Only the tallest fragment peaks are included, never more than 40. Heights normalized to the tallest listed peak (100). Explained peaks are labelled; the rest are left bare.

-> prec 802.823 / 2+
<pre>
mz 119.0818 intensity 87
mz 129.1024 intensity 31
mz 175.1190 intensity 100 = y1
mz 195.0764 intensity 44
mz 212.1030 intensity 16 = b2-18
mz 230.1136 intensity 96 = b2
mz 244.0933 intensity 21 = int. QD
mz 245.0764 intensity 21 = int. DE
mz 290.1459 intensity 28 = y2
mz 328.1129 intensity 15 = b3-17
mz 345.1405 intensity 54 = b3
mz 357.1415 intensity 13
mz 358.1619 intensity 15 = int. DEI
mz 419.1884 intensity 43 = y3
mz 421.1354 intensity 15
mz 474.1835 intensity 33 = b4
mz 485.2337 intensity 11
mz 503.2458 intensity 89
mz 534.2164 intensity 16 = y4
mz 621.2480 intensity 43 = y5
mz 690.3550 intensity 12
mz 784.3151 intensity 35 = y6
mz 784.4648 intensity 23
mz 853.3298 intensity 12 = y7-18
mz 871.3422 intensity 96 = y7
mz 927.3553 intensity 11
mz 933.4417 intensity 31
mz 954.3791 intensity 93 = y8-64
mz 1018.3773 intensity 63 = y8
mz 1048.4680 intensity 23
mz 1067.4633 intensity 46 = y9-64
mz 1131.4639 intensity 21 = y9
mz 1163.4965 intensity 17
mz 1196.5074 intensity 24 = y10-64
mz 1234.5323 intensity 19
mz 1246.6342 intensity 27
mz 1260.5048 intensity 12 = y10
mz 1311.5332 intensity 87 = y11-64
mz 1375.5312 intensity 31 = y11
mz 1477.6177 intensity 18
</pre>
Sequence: TQDEIM(+15.99)SYSDEDR
Probability: 99%
Modified residues: oxidation on M6; Molecular formula: C63H97N17O30S; Intensity explained: 68%; Neutral mass: 1603.631 Da; Order not shown by the fragments: T1-Q2

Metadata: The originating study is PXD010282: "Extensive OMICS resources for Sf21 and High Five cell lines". The study's record names Spodoptera frugiperda and Trichoplusia ni. Sample conditions: strain: Sf21; material: cells; extract: tryptic peptides, high pH reversed-phase prefractionated; method: MaxQuant Andromeda peak list, HCD FTMS. Proteins were subjected to digestion with trypsin. These are deconvoluted peaks, so an ion of higher charge, the precursor included, can appear at its 1+ m/z.